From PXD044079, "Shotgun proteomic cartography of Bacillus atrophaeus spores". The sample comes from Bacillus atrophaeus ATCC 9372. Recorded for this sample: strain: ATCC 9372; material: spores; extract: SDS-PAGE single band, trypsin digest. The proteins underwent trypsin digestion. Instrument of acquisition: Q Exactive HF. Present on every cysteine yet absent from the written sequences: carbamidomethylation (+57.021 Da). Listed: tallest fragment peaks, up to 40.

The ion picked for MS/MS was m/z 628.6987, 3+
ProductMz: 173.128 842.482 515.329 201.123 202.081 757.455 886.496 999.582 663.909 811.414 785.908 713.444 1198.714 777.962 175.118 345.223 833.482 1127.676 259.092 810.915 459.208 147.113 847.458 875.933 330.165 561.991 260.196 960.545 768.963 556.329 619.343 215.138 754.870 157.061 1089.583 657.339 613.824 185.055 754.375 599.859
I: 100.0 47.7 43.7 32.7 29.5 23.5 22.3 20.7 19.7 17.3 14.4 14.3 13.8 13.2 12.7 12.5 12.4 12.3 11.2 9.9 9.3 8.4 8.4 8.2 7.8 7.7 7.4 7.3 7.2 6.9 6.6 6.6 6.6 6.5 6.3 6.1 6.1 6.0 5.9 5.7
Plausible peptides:
#1 SLEEVKAKLEELGLGLR: 0.99
Calculated monoisotopic mass: 1883.0728 Da; Precursor error: +0.8 ppm; Share of listed intensity explained: 72%; Bonds covered: 12 of 16; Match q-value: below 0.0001; From protein: DNA-directed RNA polymerase subunit alpha (rpoA, A0ABM5M3N7); Position in protein: 295-311; Protein's organism: Bacillus atrophaeus
Explained peaks: 173.128 a2, 175.118 y1, 201.123 b2, 259.092 int. EE, 330.165 b3, 345.223 y3, 459.208 b4, 515.329 y5, 561.991 y15³⁺, 599.859 y11²⁺, 663.909 y12²⁺, 713.444 y13²⁺, 757.455 y7, 768.963 y14-H2O²⁺, 777.962 y14²⁺, 833.482 y15-H2O²⁺, 842.482 y15²⁺, 886.496 y8, 999.582 y9, 1127.676 y10, 1198.714 y11
Probable second peptide in the scan: SNLGSLSHELLDVEMLK, 3+, precursor 629.00. Ions: 147.113 y1, 202.081 b2, 260.196 y2, 619.343 y5, 847.458 y7, 960.545 y8, 1089.583 y9